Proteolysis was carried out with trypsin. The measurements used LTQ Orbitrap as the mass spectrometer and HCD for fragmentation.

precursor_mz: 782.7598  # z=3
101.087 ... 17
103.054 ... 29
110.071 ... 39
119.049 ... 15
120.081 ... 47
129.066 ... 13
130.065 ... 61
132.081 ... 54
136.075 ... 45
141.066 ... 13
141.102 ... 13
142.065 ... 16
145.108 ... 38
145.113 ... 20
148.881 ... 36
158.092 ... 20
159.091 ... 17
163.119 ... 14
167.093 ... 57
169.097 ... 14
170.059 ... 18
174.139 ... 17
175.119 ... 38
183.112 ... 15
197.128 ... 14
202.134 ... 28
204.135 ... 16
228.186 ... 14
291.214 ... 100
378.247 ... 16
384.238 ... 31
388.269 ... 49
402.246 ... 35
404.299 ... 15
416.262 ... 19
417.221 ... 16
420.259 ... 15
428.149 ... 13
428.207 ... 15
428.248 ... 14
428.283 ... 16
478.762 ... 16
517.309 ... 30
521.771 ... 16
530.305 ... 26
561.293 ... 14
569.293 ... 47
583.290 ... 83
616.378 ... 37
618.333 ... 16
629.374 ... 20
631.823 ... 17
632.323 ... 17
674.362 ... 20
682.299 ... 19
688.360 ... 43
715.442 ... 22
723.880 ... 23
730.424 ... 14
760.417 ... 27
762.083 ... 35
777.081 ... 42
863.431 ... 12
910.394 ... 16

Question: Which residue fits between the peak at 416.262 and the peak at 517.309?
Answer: Measured gap 101.047 versus residue mass 101.048: a match to threonine (T).

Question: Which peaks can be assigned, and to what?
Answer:
175.119: y1
416.262: y4
517.309: y5
616.378: y6
715.442: y7
202.134: b1
583.290: b8(2+)
631.823: b9(2+)
688.360: b10(2+)
723.880: b11(2+)
158.092: y1-NH3
174.139: a1
777.081: precursor-NH3(3+)
428.248: int QVVT
145.108: whole tag
632.323: b9(2+) M+1

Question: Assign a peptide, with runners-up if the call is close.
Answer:
#1 [iTRAQ4plex]-GLC[Carbamidomethyl]GSC[Carbamidomethyl]NK[iTRAQ4plex]PIAGQVVTALGR | 99%

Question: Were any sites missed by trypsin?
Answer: No site was missed.

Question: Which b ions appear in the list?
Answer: b1, b8, b9, b10 and b11.